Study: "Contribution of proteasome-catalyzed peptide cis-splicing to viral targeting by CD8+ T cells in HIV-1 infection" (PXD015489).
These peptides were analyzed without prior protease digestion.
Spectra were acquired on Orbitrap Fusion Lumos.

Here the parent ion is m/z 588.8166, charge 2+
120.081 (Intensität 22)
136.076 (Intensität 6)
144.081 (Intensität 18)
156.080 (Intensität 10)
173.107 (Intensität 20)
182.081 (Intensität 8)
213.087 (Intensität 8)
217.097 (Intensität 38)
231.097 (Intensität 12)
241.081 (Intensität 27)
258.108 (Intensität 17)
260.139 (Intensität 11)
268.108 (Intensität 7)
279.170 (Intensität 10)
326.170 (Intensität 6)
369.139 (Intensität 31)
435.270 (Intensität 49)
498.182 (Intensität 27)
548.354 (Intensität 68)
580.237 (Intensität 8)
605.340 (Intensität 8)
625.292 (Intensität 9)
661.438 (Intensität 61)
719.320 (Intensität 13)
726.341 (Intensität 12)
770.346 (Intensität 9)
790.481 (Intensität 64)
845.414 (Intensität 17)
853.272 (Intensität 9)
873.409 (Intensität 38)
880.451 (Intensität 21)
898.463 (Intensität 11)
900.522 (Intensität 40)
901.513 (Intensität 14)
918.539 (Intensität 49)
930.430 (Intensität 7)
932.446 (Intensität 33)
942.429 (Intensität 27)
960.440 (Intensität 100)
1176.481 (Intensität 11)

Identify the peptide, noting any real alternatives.
EEQELLRFL
Posterior probability: 0.99

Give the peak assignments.
120.081: Imm-F; 231.097: a2; 241.081: b2-H2O; 258.108: int(EQ); 279.170: y2; 369.139: b3-H2O; 435.270: y3; 498.182: b4-H2O; 548.354: y4; 661.438: y5; 790.481: y6; 880.451: b7-H2O; 898.463: b7; 900.522: y7-H2O; 901.513: y7-NH3; 918.539: y7

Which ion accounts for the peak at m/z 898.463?
For m/z 898.463, the assignment is b7: the first 7 residues (EEQELLR), charge 1+.

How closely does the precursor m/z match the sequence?
Expected m/z 588.8166; deviation 0.0 ppm.

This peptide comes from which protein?
Cell division cycle protein 16 homolog (CDC16, Q13042), residues 196 to 204.

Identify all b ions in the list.
b7.